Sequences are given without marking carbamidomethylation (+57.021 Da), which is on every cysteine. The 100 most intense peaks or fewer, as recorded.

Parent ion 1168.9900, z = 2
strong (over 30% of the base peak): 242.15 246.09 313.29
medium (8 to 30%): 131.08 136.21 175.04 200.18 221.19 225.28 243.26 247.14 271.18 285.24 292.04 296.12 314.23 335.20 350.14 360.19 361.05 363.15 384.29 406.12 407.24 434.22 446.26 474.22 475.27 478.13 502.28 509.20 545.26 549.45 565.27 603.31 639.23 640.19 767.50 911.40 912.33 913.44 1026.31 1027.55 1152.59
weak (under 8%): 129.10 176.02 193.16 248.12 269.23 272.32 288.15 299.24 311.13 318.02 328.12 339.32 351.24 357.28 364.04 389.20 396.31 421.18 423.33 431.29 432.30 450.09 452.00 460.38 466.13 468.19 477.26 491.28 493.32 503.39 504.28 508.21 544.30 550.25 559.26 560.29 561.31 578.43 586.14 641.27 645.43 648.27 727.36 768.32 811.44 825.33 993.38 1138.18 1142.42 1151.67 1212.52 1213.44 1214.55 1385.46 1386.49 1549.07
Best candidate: LQAAGYADYGDADDGSQMFDAR
Confidence: firm
Other contenders: none close
PTMs: none
Precursor mass error: +0.1 ppm
Explained intensity: 39%
Cleavages seen: 12 of 21
Organism: Salmonella phage
Observed mass: 2335.965 Da
Residues whose order the peaks leave open: L1-Q2, G5-D11, A12-D13, G15-S16
Peak annotations: 246.09 (y2), 242.15 (b2), 313.29 (b3), 136.21 (imm. Y), 911.40 (y8), 175.04 (y1), 384.29 (b4), 361.05 (y3), 1026.31 (y9), 225.28 (b2-NH3), 767.50 (y6), 639.23 (y5), 296.12 (b3-NH3), 285.24 (a3), 1212.52 (y11), 1213.44 (y11 13C), 508.21 (y4), 423.33 (b5-H2O), 586.14 (b6-H2O), 993.38 (b10-NH3), 491.28 (y4-NH3)

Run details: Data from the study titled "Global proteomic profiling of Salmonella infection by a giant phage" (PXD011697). Biological source: Salmonella phage SPN3US. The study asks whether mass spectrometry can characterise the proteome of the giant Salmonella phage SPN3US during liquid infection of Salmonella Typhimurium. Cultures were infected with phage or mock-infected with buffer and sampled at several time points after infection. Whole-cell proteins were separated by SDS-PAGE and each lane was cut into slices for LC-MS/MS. Recorded for this sample: material: cells; medium: M9CA medium with glucose. The peptides come from proteins digested with trypsin. Mass spectrometer used: Orbitrap Fusion Lumos. Fragment masses are of low resolution, good to about 0.5 m/z.